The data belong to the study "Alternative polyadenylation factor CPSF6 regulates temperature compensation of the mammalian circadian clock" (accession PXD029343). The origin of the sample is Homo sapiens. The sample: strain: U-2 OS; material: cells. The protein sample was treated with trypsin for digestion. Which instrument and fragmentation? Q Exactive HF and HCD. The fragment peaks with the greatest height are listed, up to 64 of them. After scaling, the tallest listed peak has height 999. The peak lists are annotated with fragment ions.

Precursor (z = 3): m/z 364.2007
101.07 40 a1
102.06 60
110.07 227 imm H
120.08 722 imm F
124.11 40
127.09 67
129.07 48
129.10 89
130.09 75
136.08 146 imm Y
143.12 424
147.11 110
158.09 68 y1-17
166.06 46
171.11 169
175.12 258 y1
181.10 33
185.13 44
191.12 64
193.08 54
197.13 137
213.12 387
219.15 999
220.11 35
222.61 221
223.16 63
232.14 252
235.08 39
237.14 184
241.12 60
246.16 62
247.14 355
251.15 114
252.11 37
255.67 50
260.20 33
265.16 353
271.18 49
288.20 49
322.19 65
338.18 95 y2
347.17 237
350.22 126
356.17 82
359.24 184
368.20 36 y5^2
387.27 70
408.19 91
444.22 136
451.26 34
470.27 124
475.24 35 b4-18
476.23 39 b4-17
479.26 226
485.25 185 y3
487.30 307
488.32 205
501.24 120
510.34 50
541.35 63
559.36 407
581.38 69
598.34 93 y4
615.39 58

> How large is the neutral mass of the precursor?
Taking the proton mass 1.00728 off the m/z and then multiplying by 3 gives 1089.580 Da.

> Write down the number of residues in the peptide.
Length: 8 residues.

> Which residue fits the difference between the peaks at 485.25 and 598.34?
Subtraction gives 113.09, which matches the residue mass of leucine or isoleucine (L/I) (113.08).

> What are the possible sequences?
QINHIFYR (0.99)
Likely co-fragmented peptide: VHIEIGPDGR, charge 3, m/z 364.87; its peaks: 232.14 (y2), 237.14 (b2), 347.17 (y3), 350.22 (b3), 444.22 (y4), 479.26 (b4), 501.24 (y5)